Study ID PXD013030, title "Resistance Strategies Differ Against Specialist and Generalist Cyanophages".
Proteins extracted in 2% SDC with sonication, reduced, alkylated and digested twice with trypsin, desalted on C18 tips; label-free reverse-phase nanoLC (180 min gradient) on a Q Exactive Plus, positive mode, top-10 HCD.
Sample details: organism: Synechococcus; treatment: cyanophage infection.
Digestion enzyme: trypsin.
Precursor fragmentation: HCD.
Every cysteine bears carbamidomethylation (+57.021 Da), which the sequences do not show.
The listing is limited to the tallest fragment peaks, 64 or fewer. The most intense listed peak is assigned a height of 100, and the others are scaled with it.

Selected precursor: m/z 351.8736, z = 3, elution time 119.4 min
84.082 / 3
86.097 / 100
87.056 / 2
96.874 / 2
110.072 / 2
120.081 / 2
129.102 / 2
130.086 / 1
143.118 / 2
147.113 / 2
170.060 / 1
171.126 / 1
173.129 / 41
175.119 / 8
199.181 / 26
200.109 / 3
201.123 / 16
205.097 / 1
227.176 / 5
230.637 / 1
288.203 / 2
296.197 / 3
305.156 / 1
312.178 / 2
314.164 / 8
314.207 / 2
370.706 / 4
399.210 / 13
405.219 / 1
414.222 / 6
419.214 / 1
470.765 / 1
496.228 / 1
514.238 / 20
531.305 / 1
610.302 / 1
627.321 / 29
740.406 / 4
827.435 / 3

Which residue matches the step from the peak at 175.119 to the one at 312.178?
With a residue mass of 137.059, histidine (H) matches the gap of 137.059.

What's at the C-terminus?
R, arginine.

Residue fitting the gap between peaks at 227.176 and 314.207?
Taking the difference yields 87.031, in agreement with serine (S), residue mass 87.032.

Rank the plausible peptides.
LLSLLDSHR
Confidence: confident, 99%

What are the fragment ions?
immonium L/I (86.097); immonium H (110.072); internal-LS-CO (173.129); y1+ (175.119); a2+ (199.181); y3++ (200.109); internal-LS (201.123); b2+ (227.176); b3-H2O+ (296.197); y5-H2O++ (305.156); y2+ (312.178); y5++ (314.164); b3+ (314.207); y6++ (370.706); y3+ (399.210); y7-H2O++ (405.219); y7++ (414.222); y8++ (470.765); y4-H2O+ (496.228); y4+ (514.238); y5+ (627.321); y6+ (740.406); y7+ (827.435)

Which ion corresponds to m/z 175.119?
The peak at m/z 175.119 comes from y1+, that is, the last residue (R), charge 1+.